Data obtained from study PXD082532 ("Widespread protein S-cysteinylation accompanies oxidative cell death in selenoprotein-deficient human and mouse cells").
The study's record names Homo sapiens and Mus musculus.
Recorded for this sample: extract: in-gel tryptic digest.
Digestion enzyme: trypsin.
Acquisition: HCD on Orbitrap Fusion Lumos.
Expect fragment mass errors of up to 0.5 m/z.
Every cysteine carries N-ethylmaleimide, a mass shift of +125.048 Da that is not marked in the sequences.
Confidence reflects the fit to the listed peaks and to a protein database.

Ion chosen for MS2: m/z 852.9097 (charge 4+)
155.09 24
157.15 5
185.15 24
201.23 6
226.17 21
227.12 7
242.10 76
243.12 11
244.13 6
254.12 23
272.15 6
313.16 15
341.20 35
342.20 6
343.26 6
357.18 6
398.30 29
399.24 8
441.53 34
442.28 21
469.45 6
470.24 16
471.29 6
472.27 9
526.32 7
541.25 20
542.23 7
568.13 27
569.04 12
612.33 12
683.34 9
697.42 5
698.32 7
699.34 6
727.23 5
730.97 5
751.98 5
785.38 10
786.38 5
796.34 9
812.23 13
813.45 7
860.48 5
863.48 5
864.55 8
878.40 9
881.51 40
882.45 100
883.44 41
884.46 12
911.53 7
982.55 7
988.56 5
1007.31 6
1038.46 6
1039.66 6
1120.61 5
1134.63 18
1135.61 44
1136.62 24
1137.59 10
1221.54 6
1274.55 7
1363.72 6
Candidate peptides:
1. (+43.01)-AAGVEAAAEVAATEIKM(+15.99)EEESGAPGVPSGNGAPGPK, unlikely, 35%
Peak annotations: 398.30 is y4 | 399.24 is y4 M+1 | 441.53 is y10 2+ | 469.45 is y5 | 526.32 is y6 | 568.13 is y13 2+ | 697.42 is y8 | 785.38 is a9 | 863.48 is y10-H2O | 864.55 is y10-NH3 | 881.51 is y10 | 1134.63 is y13